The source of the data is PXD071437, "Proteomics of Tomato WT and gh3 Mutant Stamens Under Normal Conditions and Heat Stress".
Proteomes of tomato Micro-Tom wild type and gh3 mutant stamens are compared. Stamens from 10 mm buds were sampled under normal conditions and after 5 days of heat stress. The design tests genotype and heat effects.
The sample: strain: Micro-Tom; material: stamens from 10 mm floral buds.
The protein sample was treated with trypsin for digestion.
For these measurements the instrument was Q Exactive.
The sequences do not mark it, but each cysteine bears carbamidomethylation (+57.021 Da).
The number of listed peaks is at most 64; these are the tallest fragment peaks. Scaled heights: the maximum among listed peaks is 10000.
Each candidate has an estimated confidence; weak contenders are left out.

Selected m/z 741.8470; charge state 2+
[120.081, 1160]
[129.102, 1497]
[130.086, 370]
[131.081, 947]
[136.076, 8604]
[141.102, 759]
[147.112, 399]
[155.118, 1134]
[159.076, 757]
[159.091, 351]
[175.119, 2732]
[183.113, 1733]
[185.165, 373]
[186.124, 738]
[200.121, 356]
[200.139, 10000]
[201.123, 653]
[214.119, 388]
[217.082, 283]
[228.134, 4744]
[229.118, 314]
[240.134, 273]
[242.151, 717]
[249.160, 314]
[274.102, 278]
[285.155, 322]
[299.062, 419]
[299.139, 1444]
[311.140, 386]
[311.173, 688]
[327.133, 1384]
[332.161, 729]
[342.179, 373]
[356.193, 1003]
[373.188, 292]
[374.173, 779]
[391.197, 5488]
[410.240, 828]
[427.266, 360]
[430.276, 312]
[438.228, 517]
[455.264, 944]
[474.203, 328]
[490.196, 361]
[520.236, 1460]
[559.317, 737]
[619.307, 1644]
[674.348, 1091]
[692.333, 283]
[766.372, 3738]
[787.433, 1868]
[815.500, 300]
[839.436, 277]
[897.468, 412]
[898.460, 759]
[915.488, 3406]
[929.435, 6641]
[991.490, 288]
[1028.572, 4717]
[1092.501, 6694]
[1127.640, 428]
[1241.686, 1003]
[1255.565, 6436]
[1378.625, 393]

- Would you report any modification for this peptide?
  Nope.

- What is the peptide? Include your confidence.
  NLYYYFVESER
Reliability: 99%

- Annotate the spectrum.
  200.14  a2
136.08  immonium Y
1092.50  b8
929.44  y7
1255.57  y9
391.20  b3
228.13  b2
766.37  y6
175.12  y1
619.31  y5
520.24  y4
299.14  internal YY-CO
327.13  internal YY
120.08  immonium F
374.17  b3-NH3
201.12  internal VE-CO
311.14  internal YF
490.20  internal YYY
474.20  internal YYF
229.12  internal VE
373.19  b3-H2O
217.08  internal ES
Further peaks fit a co-eluting peptide: AGINVIQIDEAALR (2+), giving b3 242.15, b4 356.19, y4 430.28, b5 455.26, y5 559.32, y6 674.35, y7 787.43, y8 915.49, y9 1028.57, y10 1127.64, y11 1241.69